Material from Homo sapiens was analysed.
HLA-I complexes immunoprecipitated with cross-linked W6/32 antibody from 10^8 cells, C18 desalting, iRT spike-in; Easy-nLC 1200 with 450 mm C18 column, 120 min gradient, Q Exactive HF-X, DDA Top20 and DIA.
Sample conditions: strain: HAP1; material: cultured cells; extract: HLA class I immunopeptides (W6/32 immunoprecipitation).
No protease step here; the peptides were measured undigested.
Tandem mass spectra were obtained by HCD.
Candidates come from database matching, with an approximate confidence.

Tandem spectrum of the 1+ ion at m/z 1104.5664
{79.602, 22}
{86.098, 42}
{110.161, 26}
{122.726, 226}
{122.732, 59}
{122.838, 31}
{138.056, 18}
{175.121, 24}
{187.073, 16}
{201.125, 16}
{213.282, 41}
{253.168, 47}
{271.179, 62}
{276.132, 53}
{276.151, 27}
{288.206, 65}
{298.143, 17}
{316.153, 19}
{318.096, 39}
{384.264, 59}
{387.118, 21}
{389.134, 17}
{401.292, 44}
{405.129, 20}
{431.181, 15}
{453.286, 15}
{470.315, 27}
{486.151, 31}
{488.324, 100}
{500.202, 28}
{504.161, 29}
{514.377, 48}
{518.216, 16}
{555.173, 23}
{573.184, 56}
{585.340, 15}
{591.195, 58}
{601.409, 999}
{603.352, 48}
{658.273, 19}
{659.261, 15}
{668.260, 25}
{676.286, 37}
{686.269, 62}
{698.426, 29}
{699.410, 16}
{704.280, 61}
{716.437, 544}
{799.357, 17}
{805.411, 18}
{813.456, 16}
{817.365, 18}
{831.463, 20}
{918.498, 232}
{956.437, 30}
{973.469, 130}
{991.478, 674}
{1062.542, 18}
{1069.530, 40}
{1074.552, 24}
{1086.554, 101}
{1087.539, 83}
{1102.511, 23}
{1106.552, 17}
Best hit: GESDDSILRL
Match confidence: 0.99
Modified residues: none
Elemental formula: C45H77N13O19
Monoisotopic mass: 1103.5459 Da
Error: +12.0 ppm
Intensity explained: 62%
Bond coverage: 8 of 9
Source protein: Small ribosomal subunit protein eS21 (RPS21, P63220)
Protein positions: 63-72
Ion assignments:
ion	m/z
Imm-L/I	86.098
b2	187.073
SI internal	201.125
y2	288.206
DSI-H2O internal	298.143
DSI internal	316.153
SDD internal	318.096
b4	389.134
y3	401.292
SDDS internal	405.129
DDSI internal	431.181
SILR internal	470.315
b5-H2O	486.151
b5	504.161
y4	514.377
b6-H2O	573.184
b6	591.195
y5	601.409
a7	676.286
b7-H2O	686.269
y6-H2O	698.426
y6-NH3	699.410
b7	704.280
y6	716.437
b8-H2O	799.357
y7-H2O	813.456
b8	817.365
y7	831.463
y8	918.498
b9-NH3	956.437
b9	973.469
parent-H2O	1086.554
parent-NH3	1087.539